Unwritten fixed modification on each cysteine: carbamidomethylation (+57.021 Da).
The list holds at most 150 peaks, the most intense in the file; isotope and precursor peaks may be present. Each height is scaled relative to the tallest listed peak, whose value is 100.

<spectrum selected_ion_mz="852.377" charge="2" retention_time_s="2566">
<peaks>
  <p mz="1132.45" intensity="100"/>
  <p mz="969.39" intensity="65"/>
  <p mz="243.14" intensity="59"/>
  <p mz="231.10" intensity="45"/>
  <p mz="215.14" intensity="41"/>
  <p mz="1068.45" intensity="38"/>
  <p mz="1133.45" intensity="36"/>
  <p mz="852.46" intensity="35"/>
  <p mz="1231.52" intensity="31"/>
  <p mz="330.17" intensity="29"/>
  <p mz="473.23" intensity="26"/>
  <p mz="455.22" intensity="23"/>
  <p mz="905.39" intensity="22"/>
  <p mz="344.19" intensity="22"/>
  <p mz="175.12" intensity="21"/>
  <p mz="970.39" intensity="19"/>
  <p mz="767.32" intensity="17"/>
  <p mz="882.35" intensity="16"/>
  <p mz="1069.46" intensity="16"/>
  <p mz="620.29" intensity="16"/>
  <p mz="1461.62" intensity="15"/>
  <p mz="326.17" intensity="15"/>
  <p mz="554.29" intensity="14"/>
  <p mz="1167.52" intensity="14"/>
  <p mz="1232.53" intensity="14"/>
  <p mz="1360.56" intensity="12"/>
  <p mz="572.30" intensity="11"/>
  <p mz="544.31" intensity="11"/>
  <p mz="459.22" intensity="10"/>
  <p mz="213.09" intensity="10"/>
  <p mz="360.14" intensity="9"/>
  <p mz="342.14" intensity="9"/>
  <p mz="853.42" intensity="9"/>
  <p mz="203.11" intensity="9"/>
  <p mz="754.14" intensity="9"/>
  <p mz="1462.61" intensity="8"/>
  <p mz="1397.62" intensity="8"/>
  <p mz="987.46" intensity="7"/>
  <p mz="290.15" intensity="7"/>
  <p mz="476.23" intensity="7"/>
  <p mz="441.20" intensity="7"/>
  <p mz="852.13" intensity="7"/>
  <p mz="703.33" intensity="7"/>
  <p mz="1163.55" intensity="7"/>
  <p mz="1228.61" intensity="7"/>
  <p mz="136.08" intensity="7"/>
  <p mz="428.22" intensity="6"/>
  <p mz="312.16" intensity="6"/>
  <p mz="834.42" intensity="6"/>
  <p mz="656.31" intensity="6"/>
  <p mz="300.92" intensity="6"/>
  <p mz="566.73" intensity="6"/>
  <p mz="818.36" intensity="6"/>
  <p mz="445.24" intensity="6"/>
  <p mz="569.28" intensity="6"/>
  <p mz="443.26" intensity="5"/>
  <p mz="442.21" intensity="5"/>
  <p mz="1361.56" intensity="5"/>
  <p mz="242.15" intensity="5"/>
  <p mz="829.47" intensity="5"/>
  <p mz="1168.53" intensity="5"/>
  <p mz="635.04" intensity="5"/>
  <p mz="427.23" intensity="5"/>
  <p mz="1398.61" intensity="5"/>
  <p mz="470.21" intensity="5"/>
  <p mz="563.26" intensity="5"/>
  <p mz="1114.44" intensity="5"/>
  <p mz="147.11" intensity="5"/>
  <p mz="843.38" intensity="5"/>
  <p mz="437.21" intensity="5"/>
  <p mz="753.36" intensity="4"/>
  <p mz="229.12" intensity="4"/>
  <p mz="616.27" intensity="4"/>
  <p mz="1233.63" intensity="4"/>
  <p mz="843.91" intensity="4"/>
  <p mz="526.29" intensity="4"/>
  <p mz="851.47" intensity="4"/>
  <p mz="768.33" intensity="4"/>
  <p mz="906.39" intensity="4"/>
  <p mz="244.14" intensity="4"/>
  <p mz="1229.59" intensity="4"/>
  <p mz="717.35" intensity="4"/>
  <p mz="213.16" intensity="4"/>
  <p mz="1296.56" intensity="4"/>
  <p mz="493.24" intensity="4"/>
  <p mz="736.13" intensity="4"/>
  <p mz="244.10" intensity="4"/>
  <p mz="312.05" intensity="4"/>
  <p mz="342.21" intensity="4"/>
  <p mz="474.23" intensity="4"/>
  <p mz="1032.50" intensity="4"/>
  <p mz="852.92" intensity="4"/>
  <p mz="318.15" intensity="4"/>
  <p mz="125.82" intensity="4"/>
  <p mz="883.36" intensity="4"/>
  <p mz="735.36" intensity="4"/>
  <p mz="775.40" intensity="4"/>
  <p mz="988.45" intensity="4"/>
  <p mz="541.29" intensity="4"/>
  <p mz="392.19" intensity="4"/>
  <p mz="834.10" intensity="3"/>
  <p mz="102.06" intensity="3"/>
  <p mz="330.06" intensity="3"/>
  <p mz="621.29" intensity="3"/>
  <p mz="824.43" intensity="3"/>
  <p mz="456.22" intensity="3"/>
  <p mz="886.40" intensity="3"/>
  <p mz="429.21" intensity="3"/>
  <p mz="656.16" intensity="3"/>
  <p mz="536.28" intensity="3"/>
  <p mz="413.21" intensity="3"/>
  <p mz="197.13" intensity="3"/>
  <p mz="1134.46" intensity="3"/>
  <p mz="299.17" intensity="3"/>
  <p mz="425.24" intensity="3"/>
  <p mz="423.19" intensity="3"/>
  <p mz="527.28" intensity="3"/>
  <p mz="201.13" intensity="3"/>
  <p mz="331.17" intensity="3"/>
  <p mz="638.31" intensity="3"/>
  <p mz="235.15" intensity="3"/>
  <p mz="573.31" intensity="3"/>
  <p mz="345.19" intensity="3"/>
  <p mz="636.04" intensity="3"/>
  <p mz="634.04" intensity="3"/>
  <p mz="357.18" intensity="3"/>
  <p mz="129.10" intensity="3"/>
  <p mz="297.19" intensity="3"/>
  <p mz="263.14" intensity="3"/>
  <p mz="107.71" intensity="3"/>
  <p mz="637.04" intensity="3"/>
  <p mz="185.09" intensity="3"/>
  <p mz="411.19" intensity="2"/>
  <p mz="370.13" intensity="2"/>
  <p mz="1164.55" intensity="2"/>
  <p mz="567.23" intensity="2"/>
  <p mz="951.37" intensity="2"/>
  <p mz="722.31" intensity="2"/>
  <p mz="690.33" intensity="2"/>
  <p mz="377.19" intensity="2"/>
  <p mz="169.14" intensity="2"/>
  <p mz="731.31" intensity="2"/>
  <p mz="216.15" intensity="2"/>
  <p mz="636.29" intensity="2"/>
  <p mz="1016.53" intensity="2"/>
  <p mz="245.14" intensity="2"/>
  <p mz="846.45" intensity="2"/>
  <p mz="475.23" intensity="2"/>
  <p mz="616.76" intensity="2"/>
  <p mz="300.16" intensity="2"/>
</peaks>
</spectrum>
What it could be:
1) LETEVYSDM[+15.9949]GSWDR | 99%
Modified residues: oxidation on M9
Molecular formula: C72H106N18O28S
Calculated mass: 1702.7145 Da
Backbone bonds with an ion: 12 of 13
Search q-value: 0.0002
From protein: Acetyl-coenzyme A carboxylase carboxyl transferase subunit alpha (accA, A0A1D2LE85)
Protein positions: 46-59
Species: Brochothrix thermosphacta
Order not shown by the fragments: L1-E2
Matched peaks: 102.06 -> imm. E; 136.08 -> imm. Y; 175.12 -> y1; 201.13 -> internal EV-28; 203.11 -> internal ET-28; 213.09 -> internal ET-18; 215.14 -> a2; 216.15 -> a2 isotope; 229.12 -> internal EV; 231.10 -> internal ET; 235.15 -> internal VY-28; 243.14 -> b2; 244.14 -> b2 isotope; 263.14 -> internal VY; 290.15 -> y2; 312.16 -> internal TEV-18; 326.17 -> b3-18; 330.17 -> internal TEV; 331.17 -> internal TEV isotope; 342.14 -> internal ETE-18; 344.19 -> b3; 345.19 -> b3 isotope; 360.14 -> internal ETE; 392.19 -> internal EVY; 445.24 -> a4; 455.22 -> b4-18; 456.22 -> b4-18 isotope; 459.22 -> internal ETEV; 473.23 -> b4; 474.23 -> b4 isotope; 476.23 -> y3; 493.24 -> internal TEVY; 544.31 -> a5; 554.29 -> b5-18; 563.26 -> y4; 566.73 -> y9^2; 567.23 -> y9^2 isotope; 572.30 -> b5; 616.27 -> y10^2; 620.29 -> y5; 621.29 -> y5 isotope; 703.33 -> y6-64; 717.35 -> b6-18; 722.31 -> y12-18^2; 731.31 -> y12^2; 735.36 -> b6; 767.32 -> y6; 768.33 -> y6 isotope; 818.36 -> y7-64; 882.35 -> y7; 883.36 -> y7 isotope; 905.39 -> y8-64; 906.39 -> y8-64 isotope; 951.37 -> y8-18; 969.39 -> y8; 970.39 -> y8 isotope; 1068.45 -> y9-64; 1069.46 -> y9-64 isotope; 1114.44 -> y9-18; 1132.45 -> y9; 1133.45 -> y9 isotope; 1134.46 -> y9 2nd isotope; 1167.52 -> y10-64; 1168.53 -> y10-64 isotope; 1231.52 -> y10; 1232.53 -> y10 isotope; 1360.56 -> y11; 1361.56 -> y11 isotope; 1397.62 -> y12-64; 1398.61 -> y12-64 isotope; 1461.62 -> y12

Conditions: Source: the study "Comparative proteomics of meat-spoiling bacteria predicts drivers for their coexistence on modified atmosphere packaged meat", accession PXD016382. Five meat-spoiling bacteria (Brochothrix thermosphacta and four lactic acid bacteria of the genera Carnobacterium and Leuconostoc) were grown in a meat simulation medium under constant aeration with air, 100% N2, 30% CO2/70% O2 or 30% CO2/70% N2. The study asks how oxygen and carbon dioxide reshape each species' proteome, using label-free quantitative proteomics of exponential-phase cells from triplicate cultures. Experimental condition: material: bacterial cells; medium: meat simulation medium; time: exponential growth phase. The proteins had been digested by trypsin. The fragmentation method was HCD, and the measurements were made on Q Exactive HF-X.